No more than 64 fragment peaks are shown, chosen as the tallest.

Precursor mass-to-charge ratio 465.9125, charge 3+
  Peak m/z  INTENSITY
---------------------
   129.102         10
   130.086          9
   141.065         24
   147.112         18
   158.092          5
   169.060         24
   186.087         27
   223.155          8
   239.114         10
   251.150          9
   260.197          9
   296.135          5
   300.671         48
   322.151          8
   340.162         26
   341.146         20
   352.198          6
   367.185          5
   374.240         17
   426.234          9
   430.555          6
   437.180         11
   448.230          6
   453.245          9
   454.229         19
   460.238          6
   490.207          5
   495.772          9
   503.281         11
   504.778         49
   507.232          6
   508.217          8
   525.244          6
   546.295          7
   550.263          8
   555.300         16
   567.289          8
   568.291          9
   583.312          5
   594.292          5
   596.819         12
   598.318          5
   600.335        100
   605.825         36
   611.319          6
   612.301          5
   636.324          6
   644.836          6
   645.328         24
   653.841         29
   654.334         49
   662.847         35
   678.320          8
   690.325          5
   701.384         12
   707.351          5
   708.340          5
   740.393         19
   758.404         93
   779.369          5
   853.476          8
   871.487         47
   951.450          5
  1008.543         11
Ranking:
1) ANTTHIGTPENIK (confidence 99%)
Calculated monoisotopic mass: 1394.7154 Da | Explained intensity: 83% | Cleavages seen: 12 of 12 | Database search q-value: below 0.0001 | Residues the ladder does not order: none
Annotation: 129.10 = y1-18; 130.09 = y1-17; 147.11 = y1; 158.09 = a2; 169.06 = b2-17; 186.09 = b2; 223.16 = internal HI-28; 239.11 = internal TH; 251.15 = internal HI; 260.20 = y2; 300.67 = y5^2+; 322.15 = internal TTH-18; 340.16 = internal TTH; 341.15 = internal PEN; 352.20 = internal THI; 374.24 = y3; 453.25 = internal TTHI; 454.23 = internal PENI; 460.24 = precursor-17^3+; 495.77 = y9-18^2+; 503.28 = y4; 504.78 = y9^2+; 507.23 = b5-18; 508.22 = b5-17; 525.24 = b5; 546.30 = y10-18^2+; 555.30 = y10^2+; 583.31 = y5-17; 596.82 = y11-18^2+; 600.34 = y5; 605.83 = y11^2+; 653.84 = y12-18^2+; 654.33 = y12-17^2+; 662.85 = y12^2+; 678.32 = b7-17; 701.38 = y6; 740.39 = y7-18; 758.40 = y7; 779.37 = b8-17; 853.48 = y8-18; 871.49 = y8; 1008.54 = y9

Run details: Sample details: material: cell lysate; treatment: vehicle (DMSO); time: 4 h. Peptides were produced with trypsin as the protease. Instrument | Orbitrap Fusion.